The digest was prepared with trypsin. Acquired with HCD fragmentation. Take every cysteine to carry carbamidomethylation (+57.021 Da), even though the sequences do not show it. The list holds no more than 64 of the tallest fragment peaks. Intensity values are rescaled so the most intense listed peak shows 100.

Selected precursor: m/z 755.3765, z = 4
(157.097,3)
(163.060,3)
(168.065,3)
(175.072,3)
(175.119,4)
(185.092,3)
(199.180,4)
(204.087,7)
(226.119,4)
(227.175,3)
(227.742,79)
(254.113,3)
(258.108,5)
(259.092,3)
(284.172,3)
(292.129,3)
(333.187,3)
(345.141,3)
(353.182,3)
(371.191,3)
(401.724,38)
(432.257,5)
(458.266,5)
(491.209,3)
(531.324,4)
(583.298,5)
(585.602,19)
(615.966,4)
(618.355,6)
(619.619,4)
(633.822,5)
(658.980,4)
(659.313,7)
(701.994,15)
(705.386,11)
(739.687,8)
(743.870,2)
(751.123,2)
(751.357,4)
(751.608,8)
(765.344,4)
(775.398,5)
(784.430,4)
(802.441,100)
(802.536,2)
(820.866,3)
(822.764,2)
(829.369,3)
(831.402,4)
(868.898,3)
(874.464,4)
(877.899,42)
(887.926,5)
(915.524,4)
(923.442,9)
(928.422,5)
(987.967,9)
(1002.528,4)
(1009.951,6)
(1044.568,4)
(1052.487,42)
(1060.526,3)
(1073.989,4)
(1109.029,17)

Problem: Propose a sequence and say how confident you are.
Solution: SSTSQKPESKPETVSSNAEEIPSSVVASR [99%]

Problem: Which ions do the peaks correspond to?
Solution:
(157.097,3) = internal PS-CO
(163.060,3) = unassigned
(168.065,3) = unassigned
(175.072,3) = b2
(175.119,4) = y1
(185.092,3) = internal PS
(199.180,4) = unassigned
(204.087,7) = unassigned
(226.119,4) = unassigned
(227.175,3) = unassigned
(227.742,79) = unassigned
(254.113,3) = unassigned
(258.108,5) = b3-H2O
(259.092,3) = internal EE
(284.172,3) = unassigned
(292.129,3) = unassigned
(333.187,3) = y3
(345.141,3) = b4-H2O
(353.182,3) = unassigned
(371.191,3) = internal PSSV
(401.724,38) = y8^2
(432.257,5) = y4
(458.266,5) = y9^2
(491.209,3) = b5
(531.324,4) = y5
(583.298,5) = unassigned
(585.602,19) = unassigned
(615.966,4) = b18^3
(618.355,6) = y6
(619.619,4) = unassigned
(633.822,5) = unassigned
(658.980,4) = b19^3
(659.313,7) = b19^3 iso1
(701.994,15) = b20^3
(705.386,11) = y7
(739.687,8) = b21^3
(743.870,2) = b14^2
(751.123,2) = parent-NH3^4
(751.357,4) = unassigned
(751.608,8) = unassigned
(765.344,4) = unassigned
(775.398,5) = unassigned
(784.430,4) = y8-H2O
(802.441,100) = y8
(802.536,2) = unassigned
(820.866,3) = unassigned
(822.764,2) = unassigned
(829.369,3) = unassigned
(831.402,4) = unassigned
(868.898,3) = unassigned
(874.464,4) = unassigned
(877.899,42) = unassigned
(887.926,5) = b17^2
(915.524,4) = y9
(923.442,9) = b18^2
(928.422,5) = unassigned
(987.967,9) = b19^2
(1002.528,4) = unassigned
(1009.951,6) = unassigned
(1044.568,4) = y10
(1052.487,42) = b20^2
(1060.526,3) = b10
(1073.989,4) = unassigned
(1109.029,17) = b21^2

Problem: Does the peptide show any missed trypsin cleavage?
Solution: It has none.

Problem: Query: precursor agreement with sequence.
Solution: Theoretical m/z = 755.3770, thus error = -0.7 ppm.